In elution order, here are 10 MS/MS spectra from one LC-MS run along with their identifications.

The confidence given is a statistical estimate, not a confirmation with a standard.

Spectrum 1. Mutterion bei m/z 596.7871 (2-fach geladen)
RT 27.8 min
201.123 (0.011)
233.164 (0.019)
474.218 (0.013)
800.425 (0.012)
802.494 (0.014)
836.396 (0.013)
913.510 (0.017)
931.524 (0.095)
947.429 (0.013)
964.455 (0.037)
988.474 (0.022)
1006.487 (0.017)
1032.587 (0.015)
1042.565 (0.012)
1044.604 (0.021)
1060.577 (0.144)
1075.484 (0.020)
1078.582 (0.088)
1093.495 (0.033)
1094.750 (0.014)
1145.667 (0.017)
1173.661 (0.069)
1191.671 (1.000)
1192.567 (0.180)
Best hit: VEQEMKKDW - 0.90
Share of listed intensity explained: 18%
Bond coverage: 4 of 8
Source protein: 26S proteasome non-ATPase regulatory subunit 6 (PSMD6, Q15008)
Protein's organism: Homo sapiens
Observed mass: 1191.560 Da
Order not fixed by the main ion series: E4-D8
Annotated peaks:
mz,ion
201.123,a_2
474.218,y_7-NH3²⁺
836.396,y_6
947.429,y_7-NH3
964.455,y_7
988.474,b_8
1075.484,y_8-H2O
1093.495,y_8
1192.567,prec
Likely interfering peptide: FLKRKEEEL, 2+, precursor 596.34. Ions: b_6 802.494, y_7 931.524, y_8 1044.604, b_8 1060.577

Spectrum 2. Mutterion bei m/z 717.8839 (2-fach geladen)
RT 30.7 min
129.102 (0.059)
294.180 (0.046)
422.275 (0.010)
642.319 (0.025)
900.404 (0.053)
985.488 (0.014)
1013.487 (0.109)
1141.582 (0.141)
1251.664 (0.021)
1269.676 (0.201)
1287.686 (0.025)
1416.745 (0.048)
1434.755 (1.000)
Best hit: REIQDEELKKF - 0.99
Share of listed intensity explained: 92%
Bond coverage: 5 of 10
Source protein: AP-5 complex subunit zeta-1 (AP5Z1, O43299)
Protein's organism: Homo sapiens
Observed mass: 1433.753 Da
Order not fixed by the main ion series: R1-D5
Annotated peaks:
mz,ion
294.180,y_2
422.275,y_3
642.319,b_5
900.404,b_7
985.488,a_8
1013.487,b_8
1141.582,b_9
1251.664,b_10-H2O
1269.676,b_10
1434.755,prec

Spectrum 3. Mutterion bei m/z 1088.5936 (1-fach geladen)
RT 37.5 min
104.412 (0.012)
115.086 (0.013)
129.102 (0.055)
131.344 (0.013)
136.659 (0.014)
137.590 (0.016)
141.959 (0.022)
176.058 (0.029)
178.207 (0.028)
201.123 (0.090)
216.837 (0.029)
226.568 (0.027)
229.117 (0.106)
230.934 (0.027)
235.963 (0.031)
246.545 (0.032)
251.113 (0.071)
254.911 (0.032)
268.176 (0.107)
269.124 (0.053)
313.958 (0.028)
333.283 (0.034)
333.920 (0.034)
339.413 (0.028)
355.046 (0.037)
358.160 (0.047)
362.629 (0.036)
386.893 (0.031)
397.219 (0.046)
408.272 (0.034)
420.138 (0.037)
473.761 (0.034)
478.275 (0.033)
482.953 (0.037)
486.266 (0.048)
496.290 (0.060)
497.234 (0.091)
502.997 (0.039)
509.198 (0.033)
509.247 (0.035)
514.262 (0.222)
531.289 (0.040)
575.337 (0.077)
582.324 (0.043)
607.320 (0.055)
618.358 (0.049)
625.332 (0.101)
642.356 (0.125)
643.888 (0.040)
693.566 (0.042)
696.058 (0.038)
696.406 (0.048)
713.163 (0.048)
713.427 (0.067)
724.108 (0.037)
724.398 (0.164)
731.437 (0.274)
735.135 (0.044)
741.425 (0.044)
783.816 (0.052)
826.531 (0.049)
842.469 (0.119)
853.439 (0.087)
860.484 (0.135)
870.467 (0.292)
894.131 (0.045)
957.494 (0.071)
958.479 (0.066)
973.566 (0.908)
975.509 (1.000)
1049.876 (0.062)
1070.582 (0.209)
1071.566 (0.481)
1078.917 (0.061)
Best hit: DLERKVESL - 0.99
Share of listed intensity explained: 55%
Bond coverage: 8 of 8
Source protein: Vimentin (VIM, P08670)
Protein's organism: Homo sapiens
Observed mass: 1087.586 Da
Order not fixed by the main ion series: none
Annotated peaks:
mz,ion
201.123,a_2
229.117,b_2
358.160,b_3
486.266,a_4
497.234,b_4-NH3
514.262,b_4
575.337,y_5
625.332,b_5-NH3
642.356,b_5
713.427,y_6-H2O
724.398,b_6-NH3
731.437,y_6
741.425,b_6
842.469,y_7-H2O
853.439,b_7-NH3
860.484,y_7
870.467,b_7
957.494,b_8
973.566,y_8
1070.582,prec-H2O
1071.566,prec-NH3

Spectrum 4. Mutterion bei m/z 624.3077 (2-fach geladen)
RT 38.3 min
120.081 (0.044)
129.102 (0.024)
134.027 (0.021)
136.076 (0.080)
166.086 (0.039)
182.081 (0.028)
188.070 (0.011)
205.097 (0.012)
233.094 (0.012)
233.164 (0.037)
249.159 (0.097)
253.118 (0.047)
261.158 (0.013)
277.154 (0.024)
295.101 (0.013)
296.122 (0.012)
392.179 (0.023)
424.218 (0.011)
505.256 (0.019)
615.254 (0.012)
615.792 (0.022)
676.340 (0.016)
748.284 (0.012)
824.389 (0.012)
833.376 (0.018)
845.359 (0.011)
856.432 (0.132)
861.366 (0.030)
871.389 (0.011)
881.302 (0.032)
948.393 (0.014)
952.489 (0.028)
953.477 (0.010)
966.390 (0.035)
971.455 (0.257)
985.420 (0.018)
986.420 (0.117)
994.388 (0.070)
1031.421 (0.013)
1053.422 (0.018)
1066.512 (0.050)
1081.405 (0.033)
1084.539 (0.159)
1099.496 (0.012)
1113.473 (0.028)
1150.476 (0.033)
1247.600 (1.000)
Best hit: YLDFREKGGY - 0.99
Share of listed intensity explained: 70%
Bond coverage: 7 of 9
Source protein: Glutathione-specific gamma-glutamylcyclotransferase 2 (CHAC2, Q8WUX2)
Protein's organism: Homo sapiens
Observed mass: 1246.601 Da
Order not fixed by the main ion series: F4-E6
Annotated peaks:
mz,ion
120.081,Imm-F
136.076,Imm-Y
182.081,y_1
249.159,a_2
277.154,b_2
296.122,y_3
392.179,b_3
424.218,y_4
505.256,b_8²⁺
615.792,prec-NH3²⁺
824.389,b_6
856.432,y_7
952.489,b_7
971.455,y_8
1084.539,y_9
1247.600,prec

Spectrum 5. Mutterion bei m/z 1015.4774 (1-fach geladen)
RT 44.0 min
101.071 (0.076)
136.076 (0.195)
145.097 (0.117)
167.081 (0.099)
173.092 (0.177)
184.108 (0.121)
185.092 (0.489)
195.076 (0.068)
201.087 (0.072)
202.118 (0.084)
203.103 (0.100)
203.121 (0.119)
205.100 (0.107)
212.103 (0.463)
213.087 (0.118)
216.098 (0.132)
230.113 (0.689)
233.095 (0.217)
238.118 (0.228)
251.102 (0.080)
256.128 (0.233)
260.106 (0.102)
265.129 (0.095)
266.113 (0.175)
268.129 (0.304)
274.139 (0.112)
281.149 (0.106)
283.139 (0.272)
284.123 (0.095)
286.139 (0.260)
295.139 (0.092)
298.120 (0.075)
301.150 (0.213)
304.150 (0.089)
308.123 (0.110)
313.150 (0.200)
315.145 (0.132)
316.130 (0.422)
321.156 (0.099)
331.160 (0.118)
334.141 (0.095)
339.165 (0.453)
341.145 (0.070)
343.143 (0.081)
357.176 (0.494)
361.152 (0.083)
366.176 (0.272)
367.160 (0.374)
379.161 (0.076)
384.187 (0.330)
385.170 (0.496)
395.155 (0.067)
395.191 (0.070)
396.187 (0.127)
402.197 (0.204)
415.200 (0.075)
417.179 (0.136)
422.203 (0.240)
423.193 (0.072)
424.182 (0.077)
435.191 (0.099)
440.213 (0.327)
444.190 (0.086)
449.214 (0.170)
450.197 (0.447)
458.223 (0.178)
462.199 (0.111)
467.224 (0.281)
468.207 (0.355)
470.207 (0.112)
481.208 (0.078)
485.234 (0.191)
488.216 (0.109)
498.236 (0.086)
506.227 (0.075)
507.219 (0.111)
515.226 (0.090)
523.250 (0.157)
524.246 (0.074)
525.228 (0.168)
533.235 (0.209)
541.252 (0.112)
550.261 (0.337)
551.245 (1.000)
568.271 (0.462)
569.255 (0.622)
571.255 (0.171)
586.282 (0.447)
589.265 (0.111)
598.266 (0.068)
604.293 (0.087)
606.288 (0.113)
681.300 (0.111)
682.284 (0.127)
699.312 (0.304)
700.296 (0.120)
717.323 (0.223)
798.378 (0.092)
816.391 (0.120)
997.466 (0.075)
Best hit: QTATTTMVY - 0.98
Share of listed intensity explained: 18%
Bond coverage: 5 of 8
Source protein: Transcriptional regulator QRICH1 (QRICH1, Q2TAL8)
Protein's organism: Homo sapiens
Observed mass: 1014.470 Da
Order not fixed by the main ion series: Q1-T2, V8-Y9
Annotated peaks:
mz,ion
101.071,a_1
136.076,Imm-Y
202.118,a_2
230.113,b_2
281.149,y_2
301.150,b_3
384.187,b_4-H2O
385.170,b_4-NH3
402.197,b_4
485.234,b_5-H2O
586.282,b_6-H2O
604.293,b_6
717.323,b_7-H2O
816.391,b_8-H2O
997.466,prec-H2O

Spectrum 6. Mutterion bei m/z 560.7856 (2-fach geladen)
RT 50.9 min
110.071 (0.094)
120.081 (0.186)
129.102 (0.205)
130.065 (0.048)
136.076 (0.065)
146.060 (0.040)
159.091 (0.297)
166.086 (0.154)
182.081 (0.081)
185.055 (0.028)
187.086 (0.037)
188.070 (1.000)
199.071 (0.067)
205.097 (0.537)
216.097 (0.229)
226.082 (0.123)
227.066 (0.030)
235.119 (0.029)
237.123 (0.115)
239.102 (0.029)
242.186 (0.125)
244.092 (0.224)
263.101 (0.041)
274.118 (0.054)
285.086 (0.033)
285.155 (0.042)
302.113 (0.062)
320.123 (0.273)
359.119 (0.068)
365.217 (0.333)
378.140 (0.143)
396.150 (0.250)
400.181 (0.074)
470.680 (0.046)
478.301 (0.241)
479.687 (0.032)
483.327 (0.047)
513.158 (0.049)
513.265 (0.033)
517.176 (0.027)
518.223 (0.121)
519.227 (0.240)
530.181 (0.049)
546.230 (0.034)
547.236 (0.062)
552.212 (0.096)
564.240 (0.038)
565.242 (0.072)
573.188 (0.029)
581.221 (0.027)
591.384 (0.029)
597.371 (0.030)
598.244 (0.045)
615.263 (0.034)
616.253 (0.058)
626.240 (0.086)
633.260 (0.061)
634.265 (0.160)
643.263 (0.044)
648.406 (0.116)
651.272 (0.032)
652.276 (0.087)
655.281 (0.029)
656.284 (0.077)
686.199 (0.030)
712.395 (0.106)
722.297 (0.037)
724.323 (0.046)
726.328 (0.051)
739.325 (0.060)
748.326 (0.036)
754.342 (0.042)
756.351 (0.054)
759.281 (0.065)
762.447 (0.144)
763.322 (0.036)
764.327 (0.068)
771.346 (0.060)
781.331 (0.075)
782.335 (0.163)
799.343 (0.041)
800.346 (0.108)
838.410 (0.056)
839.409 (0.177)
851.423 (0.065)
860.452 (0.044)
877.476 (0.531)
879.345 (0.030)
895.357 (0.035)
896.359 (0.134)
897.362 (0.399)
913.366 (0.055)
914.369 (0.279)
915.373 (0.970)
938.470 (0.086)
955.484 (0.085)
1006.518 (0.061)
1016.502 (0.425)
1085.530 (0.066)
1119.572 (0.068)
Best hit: NEDNGIIKAF - 0.99
Share of listed intensity explained: 26%
Bond coverage: 9 of 9
Source protein: Large ribosomal subunit protein uL4 (RPL4, P36578)
Protein's organism: Homo sapiens
Observed mass: 1119.557 Da
Order not fixed by the main ion series: none
Annotated peaks:
mz,ion
120.081,Imm-F
166.086,y_1
216.097,a_2
226.082,b_2-H2O
227.066,b_2-NH3
237.123,y_2
244.092,b_2
285.155,int(NGI)
359.119,b_3
365.217,y_3
400.181,int(DNGI)
478.301,y_4
513.158,b_5-NH3
530.181,b_5
591.384,y_5
626.240,b_6-NH3
643.263,b_6
648.406,y_6
739.325,b_7-NH3
756.351,b_7
762.447,y_7
860.452,y_8-NH3
877.476,y_8
955.484,b_9
1006.518,y_9
Likely interfering peptide: EEHPASFDW, 2+, precursor 559.23. Ions: y_1 205.097, y_2 320.123, b_3 396.150, b_5 564.240, b_6 651.272, b_8 913.366

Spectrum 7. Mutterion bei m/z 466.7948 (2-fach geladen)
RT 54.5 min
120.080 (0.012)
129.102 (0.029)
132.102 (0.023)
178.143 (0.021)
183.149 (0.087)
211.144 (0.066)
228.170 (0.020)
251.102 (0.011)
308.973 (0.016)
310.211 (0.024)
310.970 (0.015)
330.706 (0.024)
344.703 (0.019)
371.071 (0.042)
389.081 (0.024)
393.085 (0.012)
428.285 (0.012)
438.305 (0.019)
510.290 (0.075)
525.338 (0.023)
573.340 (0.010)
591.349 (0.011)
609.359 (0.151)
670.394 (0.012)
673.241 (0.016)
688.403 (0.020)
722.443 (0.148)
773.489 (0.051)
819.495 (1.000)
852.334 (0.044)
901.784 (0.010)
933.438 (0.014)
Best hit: IPLVKSYL - 0.99
Share of listed intensity explained: 82%
Bond coverage: 5 of 7
Source protein: Eukaryotic translation initiation factor 4 gamma 2 (EIF4G2, P78344)
Protein's organism: Homo sapiens
Observed mass: 931.575 Da
Order not fixed by the main ion series: K5-Y7
Annotated peaks:
mz,ion
132.102,y_1
183.149,a_2
211.144,b_2
228.170,int(VK)
251.102,int(SY)
310.211,int(PLV)
428.285,int(LVKS)
438.305,int(PLVK)
510.290,y_4
525.338,int(PLVKS)
591.349,y_5-H2O
609.359,y_5
688.403,int(PLVKSY)
722.443,y_6
819.495,y_7

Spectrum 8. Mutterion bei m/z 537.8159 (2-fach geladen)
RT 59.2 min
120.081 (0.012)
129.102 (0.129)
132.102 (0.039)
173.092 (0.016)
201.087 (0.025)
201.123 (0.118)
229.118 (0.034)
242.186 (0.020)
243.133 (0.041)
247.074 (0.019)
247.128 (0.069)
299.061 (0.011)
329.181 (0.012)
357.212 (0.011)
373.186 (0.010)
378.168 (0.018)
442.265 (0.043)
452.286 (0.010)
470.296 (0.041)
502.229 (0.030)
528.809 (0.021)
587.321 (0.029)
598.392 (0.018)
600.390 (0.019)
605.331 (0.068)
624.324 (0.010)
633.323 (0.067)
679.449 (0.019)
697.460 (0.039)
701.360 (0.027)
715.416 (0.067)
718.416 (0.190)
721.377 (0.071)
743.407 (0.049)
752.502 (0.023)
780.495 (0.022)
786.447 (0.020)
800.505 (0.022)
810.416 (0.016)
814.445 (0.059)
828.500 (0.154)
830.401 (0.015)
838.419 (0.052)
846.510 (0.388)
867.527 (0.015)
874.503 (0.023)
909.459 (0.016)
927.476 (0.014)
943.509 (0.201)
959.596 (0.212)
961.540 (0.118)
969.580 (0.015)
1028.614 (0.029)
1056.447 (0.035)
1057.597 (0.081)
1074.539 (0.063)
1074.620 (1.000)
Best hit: DLKLKVMDL - 0.99
Share of listed intensity explained: 64%
Bond coverage: 8 of 8
Source protein: Troponin I, slow skeletal muscle (TNNI1, P19237)
Protein's organism: Homo sapiens
Observed mass: 1073.617 Da
Order not fixed by the main ion series: none
Annotated peaks:
mz,ion
132.102,y_1
201.123,a_2
229.118,b_2
242.186,int(LK)
247.074,int(MD)
247.128,y_2
357.212,b_3
378.168,y_3
452.286,b_4-H2O
470.296,b_4
528.809,prec-H2O²⁺
587.321,y_5-H2O
598.392,b_5
605.331,y_5
679.449,b_6-H2O
697.460,b_6
718.416,y_6
800.505,a_7
828.500,b_7
846.510,y_7
959.596,y_8
1074.620,prec

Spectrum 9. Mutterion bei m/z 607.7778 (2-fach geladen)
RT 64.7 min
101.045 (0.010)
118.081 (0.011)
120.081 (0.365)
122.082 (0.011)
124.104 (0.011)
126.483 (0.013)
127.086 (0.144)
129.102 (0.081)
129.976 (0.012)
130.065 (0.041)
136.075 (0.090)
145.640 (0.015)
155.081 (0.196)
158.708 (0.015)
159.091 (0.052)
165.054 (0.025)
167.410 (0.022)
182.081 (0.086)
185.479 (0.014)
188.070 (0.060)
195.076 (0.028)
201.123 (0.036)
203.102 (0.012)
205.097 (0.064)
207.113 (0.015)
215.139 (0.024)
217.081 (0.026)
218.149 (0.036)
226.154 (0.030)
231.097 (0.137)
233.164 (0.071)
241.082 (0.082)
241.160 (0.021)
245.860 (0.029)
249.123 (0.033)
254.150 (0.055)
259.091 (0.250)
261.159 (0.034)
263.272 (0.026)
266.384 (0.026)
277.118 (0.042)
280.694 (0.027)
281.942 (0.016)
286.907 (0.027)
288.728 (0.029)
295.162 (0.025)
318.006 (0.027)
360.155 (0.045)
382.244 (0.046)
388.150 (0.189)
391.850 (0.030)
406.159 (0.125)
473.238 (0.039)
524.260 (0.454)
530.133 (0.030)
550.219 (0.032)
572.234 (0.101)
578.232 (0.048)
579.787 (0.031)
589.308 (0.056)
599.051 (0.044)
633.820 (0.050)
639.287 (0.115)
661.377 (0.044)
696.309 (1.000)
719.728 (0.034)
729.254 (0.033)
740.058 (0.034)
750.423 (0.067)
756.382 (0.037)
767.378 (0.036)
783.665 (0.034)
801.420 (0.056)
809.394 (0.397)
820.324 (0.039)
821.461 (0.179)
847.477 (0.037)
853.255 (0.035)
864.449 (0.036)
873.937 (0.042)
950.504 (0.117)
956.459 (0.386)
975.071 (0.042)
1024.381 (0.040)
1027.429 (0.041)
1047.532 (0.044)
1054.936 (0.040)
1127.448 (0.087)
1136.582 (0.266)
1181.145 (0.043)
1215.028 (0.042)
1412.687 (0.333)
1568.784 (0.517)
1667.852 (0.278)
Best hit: EEFLGDYRW - 0.99
Share of listed intensity explained: 46%
Bond coverage: 6 of 8
Source protein: Reticulocalbin-2 (RCN2, Q14257)
Protein's organism: Homo sapiens
Observed mass: 1213.541 Da
Order not fixed by the main ion series: Y7-R8
Annotated peaks:
mz,ion
120.081,Imm-F
136.075,Imm-Y
159.091,Imm-W
205.097,y_1
231.097,a_2
233.164,int(FL-CO)
241.082,b_2-H2O
249.123,int(EF-CO)
259.091,b_2
261.159,int(FL)
277.118,int(EF)
388.150,b_3-H2O
406.159,b_3
524.260,y_3
639.287,y_4
696.309,y_5
809.394,y_6
956.459,y_7

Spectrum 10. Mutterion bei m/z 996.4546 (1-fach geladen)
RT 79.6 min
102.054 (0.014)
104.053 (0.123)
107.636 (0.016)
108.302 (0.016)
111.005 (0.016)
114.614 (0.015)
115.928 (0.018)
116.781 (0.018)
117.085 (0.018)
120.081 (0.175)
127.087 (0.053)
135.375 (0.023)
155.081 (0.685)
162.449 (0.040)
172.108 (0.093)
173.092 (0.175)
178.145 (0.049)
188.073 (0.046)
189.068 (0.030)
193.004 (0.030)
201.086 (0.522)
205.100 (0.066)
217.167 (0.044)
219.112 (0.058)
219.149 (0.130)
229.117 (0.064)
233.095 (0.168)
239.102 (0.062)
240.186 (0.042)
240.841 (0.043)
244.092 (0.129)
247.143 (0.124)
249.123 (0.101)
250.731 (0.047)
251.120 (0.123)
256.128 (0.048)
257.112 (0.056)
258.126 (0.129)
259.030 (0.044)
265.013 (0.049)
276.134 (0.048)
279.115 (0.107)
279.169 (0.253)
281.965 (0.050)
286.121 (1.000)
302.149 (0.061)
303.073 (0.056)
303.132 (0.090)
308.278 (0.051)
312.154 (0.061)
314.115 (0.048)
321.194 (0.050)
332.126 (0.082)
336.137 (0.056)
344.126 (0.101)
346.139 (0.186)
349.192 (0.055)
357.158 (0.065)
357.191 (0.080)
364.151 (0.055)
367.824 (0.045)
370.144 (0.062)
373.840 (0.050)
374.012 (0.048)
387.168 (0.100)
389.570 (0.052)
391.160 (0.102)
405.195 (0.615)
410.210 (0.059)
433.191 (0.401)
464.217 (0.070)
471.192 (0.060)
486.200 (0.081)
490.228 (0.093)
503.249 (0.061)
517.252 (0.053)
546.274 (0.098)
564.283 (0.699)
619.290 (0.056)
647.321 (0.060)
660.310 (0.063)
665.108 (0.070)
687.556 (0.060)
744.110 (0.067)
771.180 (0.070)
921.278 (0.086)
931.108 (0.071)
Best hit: AEMTPGMFL - 0.98
Share of listed intensity explained: 39%
Bond coverage: 5 of 8
Source protein: Protein RRP5 homolog (PDCD11, Q14690)
Protein's organism: Homo sapiens
Observed mass: 995.447 Da
Order not fixed by the main ion series: A1-E2, P5-G6, F8-L9
Annotated peaks:
mz,ion
102.054,Imm-E
104.053,Imm-M
120.081,Imm-F
173.092,a_2
201.086,b_2
256.128,int(TPG)
279.169,y_2
286.121,int(PGM)
332.126,b_3
336.137,int(GMF)
387.168,int(MTPG)
410.210,y_3
433.191,int(PGMF)
564.283,y_5
647.321,y_6-H2O

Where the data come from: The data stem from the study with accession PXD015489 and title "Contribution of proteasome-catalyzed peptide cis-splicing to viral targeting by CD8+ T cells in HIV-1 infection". The sample was obtained from Homo sapiens. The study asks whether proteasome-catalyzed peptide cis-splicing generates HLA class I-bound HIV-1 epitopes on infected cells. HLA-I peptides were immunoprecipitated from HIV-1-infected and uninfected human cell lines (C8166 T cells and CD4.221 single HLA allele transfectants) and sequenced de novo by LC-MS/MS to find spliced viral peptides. Cells lysed, HLA-I complexes immunoprecipitated with W6/32, peptides acid-eluted, RP-HPLC fractionated (odd/even pools without beta2-microglobulin), label-free LC-MS/MS on Orbitrap Fusion Lumos with de novo sequencing. The sample: strain: C8166; material: T cell line cells; treatment: HIV-1 IIIB infection; extract: HLA class I-bound peptides (W6/32 immunoprecipitation). Digestion enzyme: none used. Data acquired on Orbitrap Fusion Lumos.